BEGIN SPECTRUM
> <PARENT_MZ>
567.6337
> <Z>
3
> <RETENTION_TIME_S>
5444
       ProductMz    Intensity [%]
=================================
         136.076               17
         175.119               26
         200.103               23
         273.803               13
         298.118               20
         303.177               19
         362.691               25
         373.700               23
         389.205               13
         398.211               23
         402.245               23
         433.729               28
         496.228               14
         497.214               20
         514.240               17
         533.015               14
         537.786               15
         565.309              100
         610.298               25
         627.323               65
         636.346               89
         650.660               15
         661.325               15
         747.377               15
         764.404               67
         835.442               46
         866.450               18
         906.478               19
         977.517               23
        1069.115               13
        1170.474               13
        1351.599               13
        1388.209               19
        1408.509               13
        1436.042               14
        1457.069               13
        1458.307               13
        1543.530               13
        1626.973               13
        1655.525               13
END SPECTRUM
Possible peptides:
  QWAQLPAAAQAYVQR (confidence 0.99)
Modifications: none
Precursor error: -0.1 ppm
Cleavages seen: 11 of 14
Organism: Chlamydomonas reinhardtii
Observed mass: 1699.879 Da
Order taken from the database: Q1-Q4
Peak assignments: 136.076 = Y immonium, 175.119 = y1, 200.103 = AQ internal, 298.118 = b2-NH3, 303.177 = y2, 402.245 = y3, 496.228 = b4-H2O, 497.214 = b4-NH3, 514.240 = b4, 537.786 = y10^2, 565.309 = y4, 610.298 = b5-NH3, 627.323 = b5, 636.346 = y5, 747.377 = y6-NH3, 764.404 = y6, 835.442 = y7, 866.450 = b8, 906.478 = y8, 977.517 = y9

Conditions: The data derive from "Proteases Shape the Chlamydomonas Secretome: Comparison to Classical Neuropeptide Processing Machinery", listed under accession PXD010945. In terms of species, the sample is from Chlamydomonas reinhardtii. Sample details: material: soluble secretome of mating gametes; extract: SDS-PAGE gel slice, tryptic digest. enzyme=trypsin. Which instrument? Orbitrap Fusion.